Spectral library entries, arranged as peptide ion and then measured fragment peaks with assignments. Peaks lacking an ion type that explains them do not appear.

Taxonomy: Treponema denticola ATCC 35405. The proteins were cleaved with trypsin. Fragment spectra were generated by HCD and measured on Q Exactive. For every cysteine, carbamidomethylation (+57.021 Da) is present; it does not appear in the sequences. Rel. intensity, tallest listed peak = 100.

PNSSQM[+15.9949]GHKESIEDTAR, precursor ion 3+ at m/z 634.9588
158.092 (I=14) "y1-NH3"
167.093 (I=5) "internal GH-CO"
175.119 (I=64) "y1"
184.108 (I=33) "a2"
195.089 (I=11) "internal GH"
202.082 (I=15) "internal NS"
212.103 (I=81) "b2"
246.156 (I=16) "y2"
266.160 (I=12) "internal HK"
299.135 (I=14) "b3"
323.184 (I=5) "internal GHK"
347.204 (I=100) "y3"
462.230 (I=30) "y4"
483.710 (I=5) "b9-NH3++"
524.767 (I=5) "y9++"
591.274 (I=45) "y5"
593.298 (I=18) "y10++"
621.805 (I=13) "y11++"
663.326 (I=14) "y12-CH4SO++"
695.323 (I=5) "y12++"
704.359 (I=26) "y6"
791.389 (I=74) "y7"
814.385 (I=37) "y15-CH4SO++"
837.383 (I=5) "y15-H2O++"
846.390 (I=11) "y15++"
871.410 (I=39) "y16-CH4SO++"
902.419 (I=19) "y8-H2O"
903.411 (I=16) "y16++"
920.432 (I=98) "y8"
1048.526 (I=59) "y9"
1185.588 (I=20) "y10"
1242.612 (I=27) "y11"
1325.644 (I=16) "y12-CH4SO"
Reliability: 0.99